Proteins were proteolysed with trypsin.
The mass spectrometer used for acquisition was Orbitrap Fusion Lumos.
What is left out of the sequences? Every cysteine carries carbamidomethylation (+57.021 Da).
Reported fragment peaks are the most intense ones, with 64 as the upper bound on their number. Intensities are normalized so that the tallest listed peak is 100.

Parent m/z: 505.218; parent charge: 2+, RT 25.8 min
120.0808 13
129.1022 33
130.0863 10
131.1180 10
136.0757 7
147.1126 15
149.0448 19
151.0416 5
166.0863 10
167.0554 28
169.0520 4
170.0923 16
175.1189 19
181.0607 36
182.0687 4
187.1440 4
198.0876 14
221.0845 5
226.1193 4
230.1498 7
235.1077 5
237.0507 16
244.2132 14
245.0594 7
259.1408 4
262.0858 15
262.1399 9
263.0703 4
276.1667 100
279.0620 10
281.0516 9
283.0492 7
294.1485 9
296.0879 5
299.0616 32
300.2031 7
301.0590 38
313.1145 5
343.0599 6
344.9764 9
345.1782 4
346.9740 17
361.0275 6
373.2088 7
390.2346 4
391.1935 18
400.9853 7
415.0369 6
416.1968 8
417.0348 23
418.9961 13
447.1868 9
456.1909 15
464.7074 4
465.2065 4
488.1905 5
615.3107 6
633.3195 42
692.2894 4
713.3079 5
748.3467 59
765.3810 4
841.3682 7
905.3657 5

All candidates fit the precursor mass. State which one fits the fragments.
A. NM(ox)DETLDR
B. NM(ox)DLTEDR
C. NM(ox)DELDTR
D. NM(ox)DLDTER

C. Matched b and y ions stand at 4 for A, 4 for B, 6 for C and 4 for D.

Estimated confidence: very strong, 99%
Fragment annotation: y1+ +R = 175.1189; y2+ +T = 276.1667; y3+ +D = 391.1935; y5+ +EL = 633.3195; y6+ +D = 748.3467; b2+ +NM(ox) = 262.0858; y2-NH3+ = 259.1408; y5-H2O+ = 615.3107; b2-CH4SO+ = 198.0876; b2-NH3+ = 245.0594; b3-CH4SO+ = 313.1145